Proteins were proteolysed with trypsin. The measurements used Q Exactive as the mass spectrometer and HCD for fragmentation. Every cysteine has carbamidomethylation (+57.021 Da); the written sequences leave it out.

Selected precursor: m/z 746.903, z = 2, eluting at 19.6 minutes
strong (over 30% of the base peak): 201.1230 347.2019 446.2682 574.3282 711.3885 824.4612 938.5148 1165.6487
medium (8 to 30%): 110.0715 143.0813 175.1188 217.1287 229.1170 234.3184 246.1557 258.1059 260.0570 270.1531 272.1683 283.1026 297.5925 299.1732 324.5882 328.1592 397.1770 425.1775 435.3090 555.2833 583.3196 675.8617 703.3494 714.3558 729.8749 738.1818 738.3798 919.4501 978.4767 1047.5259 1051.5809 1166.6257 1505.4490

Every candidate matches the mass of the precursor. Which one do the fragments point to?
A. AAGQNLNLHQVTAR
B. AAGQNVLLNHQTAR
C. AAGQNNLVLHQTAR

A fits best.

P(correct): 99%
Fragment matches: 110.0715 [immonium H] | 143.0813 [b2] | 175.1188 [y1] | 201.1230 [int(VT)] | 246.1557 [y2] | 328.1592 [b4] | 347.2019 [y3] | 425.1775 [b5-NH3] | 446.2682 [y4] | 555.2833 [b6] | 574.3282 [y5] | 583.3196 [y10++] | 675.8617 [y12++] | 711.3885 [y6] | 738.3798 [prec-NH3++] | 824.4612 [y7] | 938.5148 [y8] | 1047.5259 [b10] | 1051.5809 [y9] | 1165.6487 [y10]